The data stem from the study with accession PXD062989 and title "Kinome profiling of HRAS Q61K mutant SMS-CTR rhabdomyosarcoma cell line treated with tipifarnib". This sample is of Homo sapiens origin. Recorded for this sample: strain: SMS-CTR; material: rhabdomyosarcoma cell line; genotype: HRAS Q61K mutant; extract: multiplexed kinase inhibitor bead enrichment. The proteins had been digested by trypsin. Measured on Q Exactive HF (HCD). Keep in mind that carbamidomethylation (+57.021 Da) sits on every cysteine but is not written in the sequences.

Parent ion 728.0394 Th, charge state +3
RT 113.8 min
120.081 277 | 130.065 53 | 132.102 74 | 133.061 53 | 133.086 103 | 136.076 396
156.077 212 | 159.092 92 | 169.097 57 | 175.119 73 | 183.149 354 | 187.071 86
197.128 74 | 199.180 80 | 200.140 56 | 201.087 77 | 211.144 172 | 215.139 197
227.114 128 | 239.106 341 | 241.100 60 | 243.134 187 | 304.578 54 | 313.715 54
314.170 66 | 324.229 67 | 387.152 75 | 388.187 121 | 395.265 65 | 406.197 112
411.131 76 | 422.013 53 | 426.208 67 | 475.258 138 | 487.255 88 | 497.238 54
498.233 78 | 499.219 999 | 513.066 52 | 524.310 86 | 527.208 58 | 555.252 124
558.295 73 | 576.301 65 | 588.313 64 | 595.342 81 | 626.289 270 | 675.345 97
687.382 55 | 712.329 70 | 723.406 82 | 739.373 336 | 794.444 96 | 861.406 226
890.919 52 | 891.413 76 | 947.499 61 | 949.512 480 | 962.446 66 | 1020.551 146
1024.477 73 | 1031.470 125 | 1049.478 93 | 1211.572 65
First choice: ELYVAADEASIAPILAEAQAH
Conf.: 99%
Close rivals: nothing close
Mods: none; Elemental formula: C97H152N24O33; Intensity explained: 55%; Bond coverage: 14 of 20; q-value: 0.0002; Source protein: FAD synthase (FLAD1, Q8NFF5); Residues: 283-303; Protein's organism: Homo sapiens; Observed mass: 2181.096 Da; Residues the ladder does not order: E1-L2, V4-A5, A6-E8, P13-I14, A18-Q19
Assigned peaks: 156.077 [y1+] | 227.114 [y2+] | 426.208 [y4+] | 555.252 [y5+] | 626.289 [y6+] | 739.373 [y7+] | 949.512 [y9+] | 475.258 [y9++] | 1020.551 [y10+] | 243.134 [b2+] | 406.197 [b3+] | 576.301 [b5+] | 891.413 [b8+] | 962.446 [b9+] | 1049.478 [b10+] | 388.187 [b3-H2O+] | 487.255 [b4-H2O+] | 558.295 [b5-H2O+] | 1031.470 [b10-H2O+] | 215.139 [a2+] | 169.097 [internal AP] | 183.149 [internal PI-CO] | 187.071 [internal AD] | 201.087 [internal EA] | 211.144 [internal PI] | 314.170 [internal LAE] | 324.229 [internal PIL] | 387.152 [internal AADE] | 395.265 [internal IAPI] | 524.310 [internal PILAE] | 595.342 [internal PILAEA] | 136.076 [Y immonium]